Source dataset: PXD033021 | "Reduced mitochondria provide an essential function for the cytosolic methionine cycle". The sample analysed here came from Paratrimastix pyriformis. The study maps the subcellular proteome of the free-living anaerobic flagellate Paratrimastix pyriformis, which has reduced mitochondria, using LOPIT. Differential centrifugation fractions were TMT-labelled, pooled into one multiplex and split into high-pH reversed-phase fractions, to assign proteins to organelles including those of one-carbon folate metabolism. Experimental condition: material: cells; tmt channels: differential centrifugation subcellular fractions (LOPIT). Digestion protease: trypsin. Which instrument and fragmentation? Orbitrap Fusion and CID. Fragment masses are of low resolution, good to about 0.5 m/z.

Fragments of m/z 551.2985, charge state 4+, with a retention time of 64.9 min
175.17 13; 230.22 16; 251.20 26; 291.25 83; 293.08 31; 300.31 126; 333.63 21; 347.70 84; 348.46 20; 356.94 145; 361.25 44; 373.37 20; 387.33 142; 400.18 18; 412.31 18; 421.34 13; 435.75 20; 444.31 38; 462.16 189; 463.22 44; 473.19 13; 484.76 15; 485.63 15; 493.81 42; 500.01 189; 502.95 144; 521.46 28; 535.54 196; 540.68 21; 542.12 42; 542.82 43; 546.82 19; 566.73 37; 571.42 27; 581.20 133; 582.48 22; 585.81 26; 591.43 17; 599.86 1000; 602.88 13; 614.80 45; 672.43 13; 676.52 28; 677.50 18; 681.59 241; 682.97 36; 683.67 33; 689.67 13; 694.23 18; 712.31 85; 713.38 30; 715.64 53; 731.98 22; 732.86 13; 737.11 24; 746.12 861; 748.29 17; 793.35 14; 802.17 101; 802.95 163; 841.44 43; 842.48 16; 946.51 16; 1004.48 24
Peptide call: [+229.1629]-GK[+229.1629]EPQAEYEIHTWR - 99%
PTMs: a TMT 6/10/11-plex tag on the N-terminus and a TMT 6/10/11-plex tag on K2 | Formula: C94[13C]8H154N24[15N]2O28 | Calculated mass: 2201.1635 Da | Bonds covered: 10 of 13 | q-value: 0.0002 | Observed mass: 2201.165 Da
Labelled peaks: {"599.86": "b7++", "746.12": "b9++", "681.59": "b8++", "535.54": "b6++", "462.16": "y3", "500.01": "b5++", "356.94": "y5++", "502.95": "y7++", "387.33": "b3++", "581.20": "y4-H2O or b11+++", "300.31": "y4++", "802.17": "b10++", "712.31": "y5", "715.64": "y11++", "361.25": "y2", "463.22": "y3 13C", "841.44": "y6", "444.31": "y3-H2O", "713.38": "y5 13C", "1004.48": "y7", "435.75": "b4++", "842.48": "y6 13C"}